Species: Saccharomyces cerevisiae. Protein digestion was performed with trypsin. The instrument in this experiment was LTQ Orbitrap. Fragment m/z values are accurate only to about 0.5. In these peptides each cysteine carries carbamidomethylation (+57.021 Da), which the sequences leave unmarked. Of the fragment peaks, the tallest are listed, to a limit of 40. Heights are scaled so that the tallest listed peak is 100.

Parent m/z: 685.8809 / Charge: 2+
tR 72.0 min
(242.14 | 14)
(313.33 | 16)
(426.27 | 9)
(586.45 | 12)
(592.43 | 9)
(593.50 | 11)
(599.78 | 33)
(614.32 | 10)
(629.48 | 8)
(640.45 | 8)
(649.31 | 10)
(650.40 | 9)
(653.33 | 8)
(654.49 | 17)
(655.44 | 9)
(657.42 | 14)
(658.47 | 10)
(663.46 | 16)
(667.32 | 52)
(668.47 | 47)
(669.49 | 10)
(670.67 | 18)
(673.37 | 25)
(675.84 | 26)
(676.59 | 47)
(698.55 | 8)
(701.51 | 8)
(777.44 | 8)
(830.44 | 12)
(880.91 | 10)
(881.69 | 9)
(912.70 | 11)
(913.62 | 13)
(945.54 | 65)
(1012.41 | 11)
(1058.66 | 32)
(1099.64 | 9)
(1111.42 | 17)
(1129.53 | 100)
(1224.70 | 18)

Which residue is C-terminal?
It is lysine (K).

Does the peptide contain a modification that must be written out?
No, none to report.

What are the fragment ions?
y10 (1129.53) | y8 (945.54) | precursor-H2O^2 (676.59) | y9 (1058.66) | b11 (1224.70) | b10 (1111.42) | b3 (313.33) | b2 (242.14) | b8 (913.62) | y7 (830.44) | y5 (586.45) | b9 (1012.41) | b4 (426.27) | y6 (701.51) | y11^2 (629.48) | b6-NH3 (653.33)

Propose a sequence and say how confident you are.
IQAIDEDQVVIK
Confidence: secure

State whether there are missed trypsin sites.
No, none.

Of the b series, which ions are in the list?
b2, b3, b4, b8, b9, b10 and b11.

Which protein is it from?
Glucose N-acetyltransferase 1 (GNT1, Q12096), residues 151 to 162.